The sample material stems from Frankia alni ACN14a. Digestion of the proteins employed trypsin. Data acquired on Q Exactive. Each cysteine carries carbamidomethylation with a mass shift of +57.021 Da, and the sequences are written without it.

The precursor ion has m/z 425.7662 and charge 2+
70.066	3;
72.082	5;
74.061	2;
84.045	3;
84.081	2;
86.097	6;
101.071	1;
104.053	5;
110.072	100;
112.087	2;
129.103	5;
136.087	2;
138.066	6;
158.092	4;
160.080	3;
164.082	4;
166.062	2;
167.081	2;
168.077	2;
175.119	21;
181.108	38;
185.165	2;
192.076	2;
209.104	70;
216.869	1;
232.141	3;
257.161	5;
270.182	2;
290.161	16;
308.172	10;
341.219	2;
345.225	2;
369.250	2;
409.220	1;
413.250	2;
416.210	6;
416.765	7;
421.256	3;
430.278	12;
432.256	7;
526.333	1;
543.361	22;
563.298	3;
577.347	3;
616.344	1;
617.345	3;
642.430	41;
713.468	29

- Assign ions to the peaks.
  {"72.08": "Imm-V", "86.10": "Imm-L/I", "110.07": "Imm-H", "112.09": "Imm-R-NH3", "158.09": "y1-NH3", "175.12": "y1", "181.11": "a2", "209.10": "b2", "257.16": "y2-NH3", "270.18": "int(VIG)", "290.16": "b3-H2O", "308.17": "b3", "341.22": "int(AVIG)", "369.25": "int(VIGV)", "413.25": "y4-NH3", "416.77": "p-H2O^2", "421.26": "b4", "430.28": "y4", "526.33": "y5-NH3", "543.36": "y5", "577.35": "b6", "642.43": "y6", "713.47": "y7"}

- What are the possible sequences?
  1) HAVIGVVR (firm, 99%)

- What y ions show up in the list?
  y1, y4, y5, y6 and y7.

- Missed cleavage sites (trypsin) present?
  Zero missed sites.